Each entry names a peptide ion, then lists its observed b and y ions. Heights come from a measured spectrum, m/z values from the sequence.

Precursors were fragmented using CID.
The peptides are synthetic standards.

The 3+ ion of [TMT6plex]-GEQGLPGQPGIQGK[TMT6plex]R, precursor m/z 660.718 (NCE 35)
287.192 4 b1
295.203 1 y3^2
359.232 2 y4^2
415.774 5 y5^2
416.234 23 b2
444.285 2 y6^2
492.811 79 y7^2
544.293 8 b3
556.841 5 y8^2
585.351 4 y9^2
589.398 9 y3
601.314 32 b4
633.878 90 y10^2
690.420 4 y11^2
714.398 100 b5
717.457 8 y4
718.930 19 y12^2
782.960 28 y13^2
811.451 2 b6
830.541 5 y5
847.481 5 y14^2
868.473 10 b7
887.562 6 y6
903.517 29 b14^2
984.615 38 y7
996.531 40 b8
1112.674 2 y8
1150.605 2 b10
1169.695 3 y9
1266.748 18 y10
1391.748 1 b12

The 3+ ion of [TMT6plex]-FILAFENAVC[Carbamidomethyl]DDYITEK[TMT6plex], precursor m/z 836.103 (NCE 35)
360.229 1 y4^2
376.276 63 y1
377.239 10 b1
490.323 10 b2
505.318 41 y2
556.787 3 y7^2
603.407 13 b3
606.366 100 y3
636.803 19 y8^2
674.444 18 b4
686.337 13 y9^2
719.450 38 y4
721.855 7 y10^2
778.877 6 y11^2
821.512 26 b5
882.513 7 y5
916.932 1 y13^2
950.555 54 b6
952.451 13 y14^2
997.540 9 y6
1064.598 6 b7
1065.535 7 y16^2
1112.567 12 y7
1135.635 19 b8
1234.703 35 b9
1272.598 21 y8
1371.666 3 y9
1394.734 4 b10
1442.703 3 y10
1509.761 1 b11
1624.788 3 b12
1787.851 1 b13

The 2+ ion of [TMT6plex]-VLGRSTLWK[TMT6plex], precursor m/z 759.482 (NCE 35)
328.226 3 b4^2
329.239 29 b1
376.276 100 y1
422.266 1 b6^2
432.263 3 y5^2
442.323 22 b2
478.808 4 b7^2
499.344 7 b3
510.314 3 y6^2
538.824 7 y7^2
562.355 44 y2
571.848 19 b8^2
595.366 11 y8^2
655.445 24 b4
675.439 25 y3
742.477 62 b5
776.487 17 y4
843.525 7 b6
863.519 42 y5
956.609 21 b7
1019.620 3 y6
1076.641 17 y7
1142.688 44 b8
1189.725 28 y8

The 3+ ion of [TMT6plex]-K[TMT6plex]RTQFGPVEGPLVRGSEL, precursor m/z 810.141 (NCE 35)
372.268 6 b2^2
464.267 6 y9^2
486.821 6 b4^2
560.356 9 b5^2
561.299 6 y5
587.428 9 b1
588.866 15 b6^2
626.848 3 y12^2
637.393 12 b7^2
655.359 6 y13^2
660.367 6 y6
686.927 21 b8^2
728.893 21 y14^2
743.529 32 b2
751.448 100 b9^2
779.959 65 b10^2
792.923 3 y15^2
828.485 12 b11^2
870.504 29 y8
885.027 53 b12^2
921.497 6 y17^2
927.526 85 y9
934.562 38 b13^2
972.635 3 b4
1041.123 3 b15^2
1056.568 21 y10
1119.704 6 b5
1155.637 3 y11
1252.690 15 y12
1309.711 12 y13
1685.886 3 y16

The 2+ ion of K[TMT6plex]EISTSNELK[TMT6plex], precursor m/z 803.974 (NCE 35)
376.276 100 y1
394.739 3 b5^2
438.255 3 b6^2
460.766 4 y6^2
487.308 86 b2
489.360 86 y2
495.277 3 b7^2
504.282 1 y7^2
559.798 15 b8^2
560.824 3 y8^2
600.392 53 b3
616.340 10 b9^2
618.402 27 y3
687.424 32 b4
732.445 38 y4
788.472 30 b5
819.477 30 y5
875.504 19 b6
920.525 34 y6
989.547 30 b7
1007.557 68 y7
1118.589 90 b8
1120.641 91 y8
1231.673 71 b9
1249.684 25 y9

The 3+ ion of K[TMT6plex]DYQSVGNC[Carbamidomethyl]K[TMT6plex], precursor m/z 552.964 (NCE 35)
268.657 5 y2^2
318.681 3 b3^2
325.678 13 y3^2
354.189 14 y4^2
376.276 56 y1
382.711 11 b4^2
403.723 32 y5^2
426.227 27 b5^2
447.239 30 y6^2
473.292 21 b2
475.761 90 b6^2
504.272 54 b7^2
511.269 17 y7^2
536.306 75 y2
561.293 17 b8^2
592.800 5 y8^2
636.355 13 b3
641.308 43 b9^2
650.349 22 y3
707.371 100 y4
764.414 17 b4
806.439 8 y5
851.446 16 b5
893.471 6 y6
950.514 13 b6
1007.536 5 b7

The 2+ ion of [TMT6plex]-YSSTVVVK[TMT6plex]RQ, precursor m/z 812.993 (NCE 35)
303.178 2 y2
393.234 11 b1
429.790 2 y5^2
479.324 1 y6^2
480.266 9 b2
529.848 1 y7^2
567.298 7 b3
573.364 3 y8^2
616.880 4 y9^2
660.435 9 y3
661.908 12 b8^2
668.345 12 b4
739.958 100 b9^2
759.504 15 y4
767.414 18 b5
858.572 15 y5
866.482 14 b6
957.641 11 y6
965.551 10 b7
1058.688 9 y7
1145.720 10 y8
1232.752 29 y9
1322.808 4 b8

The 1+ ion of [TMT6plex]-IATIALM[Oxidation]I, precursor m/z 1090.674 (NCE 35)
343.254 5 b1
414.291 10 b2
515.339 24 b3
628.423 46 b4
699.460 85 b5
748.427 2 y7
812.544 100 b6
959.580 62 b7